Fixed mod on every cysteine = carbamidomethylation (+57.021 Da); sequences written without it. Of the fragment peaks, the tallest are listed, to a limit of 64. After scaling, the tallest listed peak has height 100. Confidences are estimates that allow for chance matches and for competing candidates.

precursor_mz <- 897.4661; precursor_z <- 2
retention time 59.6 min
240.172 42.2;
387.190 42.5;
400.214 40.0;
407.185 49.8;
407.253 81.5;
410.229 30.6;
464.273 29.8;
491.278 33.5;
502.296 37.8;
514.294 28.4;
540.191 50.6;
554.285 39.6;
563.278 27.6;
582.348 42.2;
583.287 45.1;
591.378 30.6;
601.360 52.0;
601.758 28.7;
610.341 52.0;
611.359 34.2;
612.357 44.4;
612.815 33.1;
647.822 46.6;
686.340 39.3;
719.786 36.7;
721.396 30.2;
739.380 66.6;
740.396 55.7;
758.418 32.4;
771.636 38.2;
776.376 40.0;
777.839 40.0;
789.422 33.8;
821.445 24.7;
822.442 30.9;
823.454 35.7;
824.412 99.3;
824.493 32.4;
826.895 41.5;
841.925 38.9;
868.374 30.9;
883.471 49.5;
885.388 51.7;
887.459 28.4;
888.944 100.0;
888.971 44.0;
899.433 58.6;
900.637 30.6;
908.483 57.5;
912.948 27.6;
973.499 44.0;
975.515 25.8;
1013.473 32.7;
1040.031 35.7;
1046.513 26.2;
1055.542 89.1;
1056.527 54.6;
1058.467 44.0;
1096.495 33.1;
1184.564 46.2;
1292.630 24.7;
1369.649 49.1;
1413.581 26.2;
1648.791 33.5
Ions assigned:
y9 1055.542
b7 739.380
y8 908.483
y5 601.360
b6 610.341
y12 1369.649
y11-H2O 2+ 647.822
y10 1184.564
p-NH3 2+ 888.971
b9 973.499
y4 502.296
b10-NH3 1013.473
b7-H2O 721.396
y7 821.445
b12 1292.630
Shortlist:
1. PLTLGQEFSGYVQQVK [fairly high]
Chemical formula: C82H128N20O25
Bond coverage: 7 of 15
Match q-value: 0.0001
Neutral mass: 1792.918 Da
Cleavage: one end was not made by the enzyme
Stretches of unproven order: P1-L4, G5-Q6, G10-Y11, Q13-K16

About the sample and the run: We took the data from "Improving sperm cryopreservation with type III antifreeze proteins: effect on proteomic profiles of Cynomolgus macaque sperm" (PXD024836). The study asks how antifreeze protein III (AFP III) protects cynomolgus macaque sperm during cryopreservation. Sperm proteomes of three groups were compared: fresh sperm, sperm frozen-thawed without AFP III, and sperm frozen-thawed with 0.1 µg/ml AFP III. Protease used: trypsin. Instrument used: timsTOF Pro.